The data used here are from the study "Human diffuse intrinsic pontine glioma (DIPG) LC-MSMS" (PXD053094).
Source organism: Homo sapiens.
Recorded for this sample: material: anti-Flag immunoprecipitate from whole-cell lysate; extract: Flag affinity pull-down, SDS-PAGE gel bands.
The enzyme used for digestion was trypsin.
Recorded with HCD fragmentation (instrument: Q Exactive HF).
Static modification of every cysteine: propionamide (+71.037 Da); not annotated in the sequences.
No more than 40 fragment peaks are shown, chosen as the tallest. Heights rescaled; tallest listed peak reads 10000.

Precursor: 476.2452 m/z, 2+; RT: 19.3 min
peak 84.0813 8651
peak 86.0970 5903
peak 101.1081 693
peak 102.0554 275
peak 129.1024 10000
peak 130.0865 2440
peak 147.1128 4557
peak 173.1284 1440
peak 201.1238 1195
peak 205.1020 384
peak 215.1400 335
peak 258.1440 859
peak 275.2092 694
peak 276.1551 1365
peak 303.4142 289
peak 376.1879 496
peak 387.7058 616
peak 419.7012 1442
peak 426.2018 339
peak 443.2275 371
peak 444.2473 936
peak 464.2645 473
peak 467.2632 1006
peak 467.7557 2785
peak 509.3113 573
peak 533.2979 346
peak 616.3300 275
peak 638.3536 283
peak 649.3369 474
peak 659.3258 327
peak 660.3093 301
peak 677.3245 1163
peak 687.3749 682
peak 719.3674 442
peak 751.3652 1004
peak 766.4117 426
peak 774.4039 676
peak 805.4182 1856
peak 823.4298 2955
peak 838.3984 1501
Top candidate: ISAM(ox)KEEK
Assignment confidence: secure
Close rivals: none close
Mods: oxidation on M4
Elemental formula: C39H70N10O15S
Monoisotopic mass: 950.4743 Da
Error: +1.6 ppm
Share of listed intensity explained: 73%
Bonds covered: 5 of 7
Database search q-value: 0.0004
Protein's organism: Homo sapiens
Precursor neutral mass: 950.476 Da
Peak annotations: y1 (147.11), y2 (276.16), y4 (533.30), y6 (751.37), y6^2+ (376.19), y7 (838.40), y7^2+ (419.70), b2 (201.12), y1-H2O (129.10), y1-NH3 (130.09), y2-H2O (258.14), y5-CH4SO (616.33), y7-CH4SO (774.40), y7-CH4SO^2+ (387.71), a2 (173.13), prec-CH4SO^2+ (444.25), imm(K-NH3) (84.08), imm(L/I) (86.10), imm(K) (101.11), imm(E) (102.06)